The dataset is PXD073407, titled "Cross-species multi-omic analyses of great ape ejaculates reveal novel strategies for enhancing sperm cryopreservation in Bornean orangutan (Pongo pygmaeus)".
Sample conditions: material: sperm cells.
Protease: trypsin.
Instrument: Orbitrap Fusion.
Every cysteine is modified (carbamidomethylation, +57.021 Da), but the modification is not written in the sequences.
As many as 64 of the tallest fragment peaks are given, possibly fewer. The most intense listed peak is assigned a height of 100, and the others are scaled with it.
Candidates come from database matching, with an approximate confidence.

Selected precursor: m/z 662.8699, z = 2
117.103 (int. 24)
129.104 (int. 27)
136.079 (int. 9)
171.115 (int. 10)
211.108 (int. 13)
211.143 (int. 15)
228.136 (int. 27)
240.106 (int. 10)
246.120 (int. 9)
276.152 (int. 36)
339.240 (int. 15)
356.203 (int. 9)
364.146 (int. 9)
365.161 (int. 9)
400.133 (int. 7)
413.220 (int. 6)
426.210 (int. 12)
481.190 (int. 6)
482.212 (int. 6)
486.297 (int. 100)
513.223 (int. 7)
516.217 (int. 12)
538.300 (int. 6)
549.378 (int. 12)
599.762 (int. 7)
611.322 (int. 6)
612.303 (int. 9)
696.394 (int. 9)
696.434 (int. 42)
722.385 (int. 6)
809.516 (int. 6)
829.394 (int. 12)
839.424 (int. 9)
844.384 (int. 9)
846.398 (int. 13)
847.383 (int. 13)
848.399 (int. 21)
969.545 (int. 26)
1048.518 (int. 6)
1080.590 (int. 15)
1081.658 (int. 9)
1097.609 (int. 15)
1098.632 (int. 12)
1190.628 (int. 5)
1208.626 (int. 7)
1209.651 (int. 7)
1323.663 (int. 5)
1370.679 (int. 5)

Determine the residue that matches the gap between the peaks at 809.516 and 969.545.
Spacing 160.029 -> cysteine (C) with carbamidomethylation, residue mass 160.031.

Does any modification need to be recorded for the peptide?
No.

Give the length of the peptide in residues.
Its length is 11 residues.

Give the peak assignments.
211.108 b2-17; 211.143 int. IP; 228.136 b2; 276.152 y2; 339.240 int. PLK; 486.297 y4; 516.217 b4; 549.378 int. PLPLK; 696.434 y6; 809.516 y7; 969.545 y8; 1080.590 y9-17; 1097.609 y9; 1208.626 y10-17

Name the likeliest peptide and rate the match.
VQQCIPLPLKE [near certain, 99%]

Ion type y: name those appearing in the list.
y2, y4, y6, y7, y8 and y9.

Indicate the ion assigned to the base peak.
The m/z 486.297 peak is y4, meaning the last 4 residues (PLKE), charge 1+.

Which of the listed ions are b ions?
b2 and b4.